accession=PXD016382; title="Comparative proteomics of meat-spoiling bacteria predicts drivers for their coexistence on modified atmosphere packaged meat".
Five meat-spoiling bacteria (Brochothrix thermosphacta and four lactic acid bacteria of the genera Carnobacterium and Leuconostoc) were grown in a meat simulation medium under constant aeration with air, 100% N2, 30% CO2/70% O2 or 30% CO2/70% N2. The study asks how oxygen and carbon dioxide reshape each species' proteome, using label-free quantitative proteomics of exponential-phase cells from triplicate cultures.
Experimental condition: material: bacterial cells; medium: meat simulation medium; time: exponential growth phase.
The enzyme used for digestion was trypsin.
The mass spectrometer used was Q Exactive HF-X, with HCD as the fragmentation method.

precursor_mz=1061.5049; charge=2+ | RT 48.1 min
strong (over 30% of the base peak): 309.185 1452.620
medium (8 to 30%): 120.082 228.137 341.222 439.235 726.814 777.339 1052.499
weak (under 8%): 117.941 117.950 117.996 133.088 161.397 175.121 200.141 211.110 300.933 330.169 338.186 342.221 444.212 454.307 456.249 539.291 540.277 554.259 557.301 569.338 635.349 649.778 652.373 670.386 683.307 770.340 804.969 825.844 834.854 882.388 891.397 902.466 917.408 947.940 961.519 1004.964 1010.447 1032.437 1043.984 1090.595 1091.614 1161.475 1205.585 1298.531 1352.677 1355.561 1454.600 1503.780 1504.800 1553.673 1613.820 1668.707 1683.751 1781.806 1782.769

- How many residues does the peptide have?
  18 residues.

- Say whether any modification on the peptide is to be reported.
  No, nothing to report.

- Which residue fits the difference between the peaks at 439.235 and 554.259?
  The gap comes to 115.024. The residue that fits is aspartate (D), residue mass 115.027.

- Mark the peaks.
  F immonium 120.08 | y1 175.12 | a2 200.14 | b2-NH3 211.11 | b2 228.14 | int LDT 330.17 | y2 338.19 | b3 341.22 | y3 439.24 | b4 454.31 | int NILD 456.25 | y4 554.26 | b5 569.34 | y10²⁺ 649.78 | b6-H2O 652.37 | b6 670.39 | y5 683.31 | y12²⁺ 726.81 | y6 770.34 | y13²⁺ 777.34 | y14-H2O²⁺ 825.84 | y14²⁺ 834.85 | y15-H2O²⁺ 882.39 | y15²⁺ 891.40 | y7 917.41 | y16²⁺ 947.94 | b9 961.52 | y17²⁺ 1004.96 | y8 1032.44 | parent-H2O²⁺ 1052.50 | y9 1161.48 | b11 1205.59 | y10 1298.53 | b12 1352.68 | y11 1355.56 | y12 1452.62 | y13 1553.67 | y14 1668.71 | b15 1683.75 | y15 1781.81

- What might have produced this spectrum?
  INILDTPGHEDFSEDTYR (99%)

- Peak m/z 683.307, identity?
  You are looking at y5 at m/z 683.307, which corresponds to the last 5 residues (EDTYR), charge 1+.

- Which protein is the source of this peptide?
  Peptide chain release factor 3 (prfC, A0AB35FXF5, Leuconostoc gelidum), residues 82 to 99 (shared; other genes: 2).